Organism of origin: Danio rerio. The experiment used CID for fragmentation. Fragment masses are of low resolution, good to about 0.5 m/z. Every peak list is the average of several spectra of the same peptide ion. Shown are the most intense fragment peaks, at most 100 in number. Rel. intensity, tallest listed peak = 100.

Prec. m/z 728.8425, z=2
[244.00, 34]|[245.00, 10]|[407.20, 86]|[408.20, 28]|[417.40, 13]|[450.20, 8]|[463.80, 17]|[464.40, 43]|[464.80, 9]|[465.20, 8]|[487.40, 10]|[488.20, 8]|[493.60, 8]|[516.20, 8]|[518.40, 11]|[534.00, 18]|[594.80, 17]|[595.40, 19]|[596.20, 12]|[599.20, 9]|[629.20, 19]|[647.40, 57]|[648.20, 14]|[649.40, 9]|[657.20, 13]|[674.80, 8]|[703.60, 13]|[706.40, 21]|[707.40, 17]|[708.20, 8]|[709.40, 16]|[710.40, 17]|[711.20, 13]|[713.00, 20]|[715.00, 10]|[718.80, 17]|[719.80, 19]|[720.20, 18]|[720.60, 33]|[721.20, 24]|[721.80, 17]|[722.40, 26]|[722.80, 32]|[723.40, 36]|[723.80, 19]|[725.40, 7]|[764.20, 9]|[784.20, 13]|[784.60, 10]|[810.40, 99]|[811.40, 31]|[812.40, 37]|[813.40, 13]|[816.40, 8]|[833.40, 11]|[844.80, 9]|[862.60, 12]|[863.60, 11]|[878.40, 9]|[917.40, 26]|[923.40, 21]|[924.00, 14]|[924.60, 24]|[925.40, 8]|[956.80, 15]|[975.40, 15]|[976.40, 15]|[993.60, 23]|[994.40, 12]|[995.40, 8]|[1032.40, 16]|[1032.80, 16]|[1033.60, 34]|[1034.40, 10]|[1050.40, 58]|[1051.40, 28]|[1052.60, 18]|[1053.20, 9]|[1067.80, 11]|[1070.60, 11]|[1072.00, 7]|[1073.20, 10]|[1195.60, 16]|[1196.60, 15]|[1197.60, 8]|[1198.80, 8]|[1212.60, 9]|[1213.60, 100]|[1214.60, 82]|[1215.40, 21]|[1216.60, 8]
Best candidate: AAEDFISQMGYPK
Estimated probability: 99%
Elemental formula: C65H97N15O21S; Explained intensity: 49%; Cleavages seen: 8 of 12; Order not fixed by the main ion series: A1-D4, P12-K13
Annotated peaks:
- y2 or a3, 244.00
- y3, 407.20
- y3 isotope, 408.20
- y4, 464.40
- b5-H2O, 516.20
- y5, 595.40
- b6, 647.40
- y6-NH3 or a7, 706.40
- precursor-H2O++, 719.80
- y6, 723.40
- y7, 810.40
- y7 isotope, 811.40
- b8, 862.60
- y8, 923.40
- b9-H2O, 975.40
- b9, 993.60
- b9 isotope, 994.40
- b10-H2O, 1032.40
- b10, 1050.40
- b10 isotope, 1051.40
- y9, 1070.60
- b11-H2O, 1195.60
- b11-H2O isotope, 1196.60
- b11, 1213.60
- b11 isotope, 1214.60